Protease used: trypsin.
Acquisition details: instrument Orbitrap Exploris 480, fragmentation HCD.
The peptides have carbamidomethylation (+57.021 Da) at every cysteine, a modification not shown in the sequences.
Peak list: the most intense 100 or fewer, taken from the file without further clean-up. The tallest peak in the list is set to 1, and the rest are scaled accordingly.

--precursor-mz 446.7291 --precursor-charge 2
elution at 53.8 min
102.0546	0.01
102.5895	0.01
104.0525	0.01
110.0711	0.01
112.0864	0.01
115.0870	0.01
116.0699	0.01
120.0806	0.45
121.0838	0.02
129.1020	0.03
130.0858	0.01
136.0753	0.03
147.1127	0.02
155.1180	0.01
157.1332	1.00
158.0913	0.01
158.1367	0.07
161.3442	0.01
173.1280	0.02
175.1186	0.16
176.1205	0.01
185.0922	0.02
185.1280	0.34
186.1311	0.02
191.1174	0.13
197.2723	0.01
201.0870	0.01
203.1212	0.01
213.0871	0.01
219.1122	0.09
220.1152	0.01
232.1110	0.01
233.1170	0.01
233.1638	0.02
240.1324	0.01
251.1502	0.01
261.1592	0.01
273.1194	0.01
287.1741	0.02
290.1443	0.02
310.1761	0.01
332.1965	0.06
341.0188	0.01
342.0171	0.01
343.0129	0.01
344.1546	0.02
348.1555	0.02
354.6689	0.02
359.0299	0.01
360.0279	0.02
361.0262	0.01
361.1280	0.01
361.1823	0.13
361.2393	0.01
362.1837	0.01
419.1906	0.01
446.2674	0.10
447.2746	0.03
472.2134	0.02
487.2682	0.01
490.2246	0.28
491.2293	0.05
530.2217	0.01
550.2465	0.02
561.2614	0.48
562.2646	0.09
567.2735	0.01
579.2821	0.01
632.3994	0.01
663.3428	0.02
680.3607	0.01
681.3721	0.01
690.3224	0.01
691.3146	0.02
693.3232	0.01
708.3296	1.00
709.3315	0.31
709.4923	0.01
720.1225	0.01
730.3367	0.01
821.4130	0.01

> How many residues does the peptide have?
8 amino acid residues.

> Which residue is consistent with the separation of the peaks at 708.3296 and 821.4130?
Between the peaks lies a gap of 113.0834, matching leucine or isoleucine (L/I), for which the residue mass is 113.0841.

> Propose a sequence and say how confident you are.
AIFAEADR
ID confidence: 0.99
Competing matches: nothing close

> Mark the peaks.
- 175.1186: y1
- 290.1443: y2
- 361.1823: y3
- 490.2246: y4
- 561.2614: y5
- 708.3296: y6
- 354.6689: y6(2+)
- 821.4130: y7
- 185.1280: b2
- 332.1965: b3
- 158.0913: y1-NH3
- 273.1194: y2-NH3
- 344.1546: y3-NH3
- 472.2134: y4-H2O
- 690.3224: y6-H2O
- 157.1332: a2
- 191.1174: int. FA-CO
- 201.0870: int. AE
- 219.1122: int. FA
- 233.1638: int. IF-CO
- 261.1592: int. IF
- 348.1555: int. FAE
- 419.1906: int. FAEA
- 102.0546: imm E
- 112.0864: imm R-NH3
- 120.0806: imm F
- 121.0838: imm F M+1
- 158.1367: a2 M+1
- 176.1205: y1 M+1
- 186.1311: b2 M+1
- 220.1152: int. FA M+1
- 362.1837: y3 M+1
- 491.2293: y4 M+1
- 562.2646: y5 M+1
- 709.3315: y6 M+1

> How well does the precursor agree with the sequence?
Error in ppm: -1.5 (calculated m/z 446.7298).

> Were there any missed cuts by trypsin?
Missed sites: 0.

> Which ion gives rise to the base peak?
The ion y6 accounts for m/z 708.3296: the last 6 residues (FAEADR), charge 1+.

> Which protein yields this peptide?
Small ribosomal subunit protein uS4 (rpsD, Q1MG11, Rhizobium johnstonii), residues 72 to 79 (shared; other genes: 1).